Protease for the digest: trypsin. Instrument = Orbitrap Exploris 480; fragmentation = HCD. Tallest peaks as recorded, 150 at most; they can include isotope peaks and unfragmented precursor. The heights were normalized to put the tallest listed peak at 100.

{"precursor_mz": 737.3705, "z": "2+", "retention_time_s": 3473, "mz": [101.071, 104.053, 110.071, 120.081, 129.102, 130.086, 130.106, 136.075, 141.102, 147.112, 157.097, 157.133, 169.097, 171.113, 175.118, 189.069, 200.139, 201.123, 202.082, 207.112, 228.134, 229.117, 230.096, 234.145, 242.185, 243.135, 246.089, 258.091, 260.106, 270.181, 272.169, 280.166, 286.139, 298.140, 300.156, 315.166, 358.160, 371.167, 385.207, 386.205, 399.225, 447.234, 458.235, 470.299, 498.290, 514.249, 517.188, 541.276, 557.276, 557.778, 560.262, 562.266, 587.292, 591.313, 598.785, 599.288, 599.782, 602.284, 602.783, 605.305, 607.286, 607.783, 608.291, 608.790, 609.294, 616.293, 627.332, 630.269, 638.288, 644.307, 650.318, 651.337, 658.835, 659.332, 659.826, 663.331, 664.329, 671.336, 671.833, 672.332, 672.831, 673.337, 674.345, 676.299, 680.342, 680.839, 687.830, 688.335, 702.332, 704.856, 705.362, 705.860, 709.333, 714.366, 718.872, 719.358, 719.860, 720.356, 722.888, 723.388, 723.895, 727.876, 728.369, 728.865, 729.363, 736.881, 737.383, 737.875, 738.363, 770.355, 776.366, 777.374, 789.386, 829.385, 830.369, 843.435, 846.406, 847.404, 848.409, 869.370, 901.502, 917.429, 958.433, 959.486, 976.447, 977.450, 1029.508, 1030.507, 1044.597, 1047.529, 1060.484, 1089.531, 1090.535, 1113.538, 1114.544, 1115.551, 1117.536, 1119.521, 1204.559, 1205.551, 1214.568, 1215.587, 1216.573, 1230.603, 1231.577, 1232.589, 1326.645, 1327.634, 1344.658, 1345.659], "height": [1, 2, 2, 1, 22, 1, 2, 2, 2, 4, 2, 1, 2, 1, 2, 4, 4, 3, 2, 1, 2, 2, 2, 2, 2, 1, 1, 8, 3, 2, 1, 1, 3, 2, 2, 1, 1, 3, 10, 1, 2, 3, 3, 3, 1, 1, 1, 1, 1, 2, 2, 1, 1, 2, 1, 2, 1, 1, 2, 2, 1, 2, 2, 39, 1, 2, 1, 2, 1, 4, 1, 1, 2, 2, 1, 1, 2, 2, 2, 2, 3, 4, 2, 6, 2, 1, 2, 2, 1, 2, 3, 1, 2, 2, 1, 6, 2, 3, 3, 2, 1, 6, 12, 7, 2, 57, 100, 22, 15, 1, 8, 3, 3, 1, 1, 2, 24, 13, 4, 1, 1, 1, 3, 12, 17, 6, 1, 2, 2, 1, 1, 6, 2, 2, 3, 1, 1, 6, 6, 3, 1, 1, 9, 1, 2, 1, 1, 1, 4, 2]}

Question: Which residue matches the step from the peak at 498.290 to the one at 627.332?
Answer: The residue matching the gap of 129.042 is glutamate (E), residue mass 129.043.

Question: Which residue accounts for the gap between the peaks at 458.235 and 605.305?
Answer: Difference 147.070, in line with phenylalanine (F) (residue mass 147.068).

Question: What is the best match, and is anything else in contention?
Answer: VGLDIEAGNFSHSK (high, 99%)

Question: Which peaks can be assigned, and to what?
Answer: y1+ +K at 147.112 | y2+ +S at 234.145 | y4+ +SH at 458.235 | y5+ +F at 605.305 | y7+ +GN at 776.366 | y9+ +EA at 976.447 | y10+ +I at 1089.531 | y11+ +D at 1204.559 | y11++ at 602.783 | y12++ +L at 659.332 | y13++ +G at 687.830 | b2+ +VG at 157.097 | b3+ +L at 270.181 | b4+ +D at 385.207 | b5+ +I at 498.290 | b6+ +E at 627.332 | b13+ at 1327.634 | y1-NH3+ at 130.086 | y5-H2O+ at 587.292 | y8-H2O+ at 829.385 | y8-NH3+ at 830.369 | y9-H2O+ at 958.433 | y12-H2O++ at 650.318 | a2+ at 129.102 | a3+ at 242.185 | a5+ at 470.299 | p-H2O++ at 728.369 | internal-GLD at 286.139 | internal-DIE at 358.160 | internal-GLDI at 399.225 | immonium H at 110.071 | immonium F at 120.081 | a2+ iso1 at 130.106 | y13++ iso1 at 688.335 | p-H2O++ iso1 at 728.865 | p-H2O++ iso2 at 729.363 | y7+ iso1 at 777.374 | y9+ iso1 at 977.450 | y10+ iso1 at 1090.535
Probable co-eluting peptide: MGAPC[+57.0215]IGINDSGGAR, charge 2, m/z 738.34; its peaks: y1+ at 175.118 | b2+ at 189.069 | b3+ at 260.106 | y5+ at 447.234 | b5+ at 517.188 | b6+ at 630.269 | y7+ at 676.299 | y8+ at 789.386 | y9+ at 846.406 | y10+ at 959.486 | y11+ at 1119.521 | y12+ at 1216.573